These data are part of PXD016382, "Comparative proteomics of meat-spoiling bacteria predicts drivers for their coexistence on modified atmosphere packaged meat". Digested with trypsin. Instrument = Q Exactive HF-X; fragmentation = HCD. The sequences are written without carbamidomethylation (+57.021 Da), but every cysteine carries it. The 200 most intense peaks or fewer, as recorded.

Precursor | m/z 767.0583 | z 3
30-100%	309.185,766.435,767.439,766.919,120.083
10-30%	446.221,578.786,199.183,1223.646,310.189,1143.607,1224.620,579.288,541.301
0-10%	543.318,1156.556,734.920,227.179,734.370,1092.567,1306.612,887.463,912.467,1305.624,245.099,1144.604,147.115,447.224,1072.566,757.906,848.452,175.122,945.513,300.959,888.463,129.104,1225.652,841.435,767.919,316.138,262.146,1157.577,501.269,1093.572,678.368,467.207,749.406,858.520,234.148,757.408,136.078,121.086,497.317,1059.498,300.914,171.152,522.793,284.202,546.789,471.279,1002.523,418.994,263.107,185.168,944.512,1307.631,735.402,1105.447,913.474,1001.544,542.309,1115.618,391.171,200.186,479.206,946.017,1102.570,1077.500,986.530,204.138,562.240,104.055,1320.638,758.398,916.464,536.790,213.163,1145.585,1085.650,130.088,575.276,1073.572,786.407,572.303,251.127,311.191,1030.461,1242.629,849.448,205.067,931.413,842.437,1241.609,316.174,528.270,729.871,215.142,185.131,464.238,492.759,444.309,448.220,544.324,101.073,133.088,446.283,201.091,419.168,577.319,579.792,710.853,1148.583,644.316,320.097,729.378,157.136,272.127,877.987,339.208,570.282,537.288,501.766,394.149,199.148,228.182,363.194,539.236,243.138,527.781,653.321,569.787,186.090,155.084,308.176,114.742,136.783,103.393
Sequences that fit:
1. ANSGHPGLPLGAAPM(+15.99)AYTLW(+15.99)SR	0.70
Observed mass: 2298.153 Da
Labelled peaks: imm M at 104.055, imm Y at 136.078, y1 at 175.122, b2 at 186.090, int. APM(+15.99) at 316.138, int. PLGA at 339.208, y3-H2O at 446.221, y3-H2O 13C at 447.224, y7-NH3^2+ at 448.220, b10-NH3^2+ at 464.238, b5 at 467.207, int. PM(+15.99)AY at 479.206, b11-NH3^2+ at 492.759, b11^2+ at 501.269, b12-H2O^2+ at 527.781, b12-NH3^2+ at 528.270, b12^2+ at 536.790, b12^2+ 13C at 537.288, y9-CH4SO^2+ at 546.789, y9-H2O^2+ at 569.787, b13^2+ at 572.303, y4 at 577.319, y9^2+ at 578.786, y9^2+ 13C at 579.288, y9^2+ 13C2 at 579.792, y5 at 678.368, b16^2+ at 729.871, b8 at 734.370, y6 at 841.435, y6 13C at 842.437, y7 at 912.467, y7 13C at 913.474, b10 at 944.512, b11 at 1001.544, y8 at 1059.498, b12 at 1072.566, b12 13C at 1073.572, y9-CH4SO at 1092.567, y9-CH4SO 13C at 1093.572, a13 at 1115.618, b13 at 1143.607, b13 13C at 1144.604, y9 at 1156.556, b14-NH3 at 1223.646